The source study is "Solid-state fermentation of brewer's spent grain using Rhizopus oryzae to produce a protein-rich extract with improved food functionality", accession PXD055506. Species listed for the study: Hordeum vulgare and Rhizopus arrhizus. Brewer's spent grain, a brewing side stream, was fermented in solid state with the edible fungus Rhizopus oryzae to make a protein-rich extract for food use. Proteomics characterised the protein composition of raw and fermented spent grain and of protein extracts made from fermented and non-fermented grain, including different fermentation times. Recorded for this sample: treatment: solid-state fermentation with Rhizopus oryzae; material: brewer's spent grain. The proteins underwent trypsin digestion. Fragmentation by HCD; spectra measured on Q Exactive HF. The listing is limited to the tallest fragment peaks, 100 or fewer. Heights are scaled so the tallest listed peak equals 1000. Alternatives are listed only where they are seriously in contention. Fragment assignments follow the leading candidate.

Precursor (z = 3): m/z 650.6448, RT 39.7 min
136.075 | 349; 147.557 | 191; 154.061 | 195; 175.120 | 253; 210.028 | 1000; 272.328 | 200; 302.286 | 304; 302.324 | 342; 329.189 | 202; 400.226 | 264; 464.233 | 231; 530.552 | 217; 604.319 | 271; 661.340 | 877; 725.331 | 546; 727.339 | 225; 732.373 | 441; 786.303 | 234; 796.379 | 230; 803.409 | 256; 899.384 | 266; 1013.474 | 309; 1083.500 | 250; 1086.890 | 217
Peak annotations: y7-CH4SO (661.340); y7 (725.331); y8-CH4SO (732.373); y6-CH4SO (604.319); b7 (899.384); y4-CH4SO (400.226); y9-CH4SO (803.409); y1 (175.120); b9 (1083.500); b6 (786.303); y4 (464.233); y8 (796.379)
Likeliest peptide: AEW(+31.99)THELLAAAGGFAAM(+15.99)R (confidence 0.35)
Precursor neutral mass: 1948.913 Da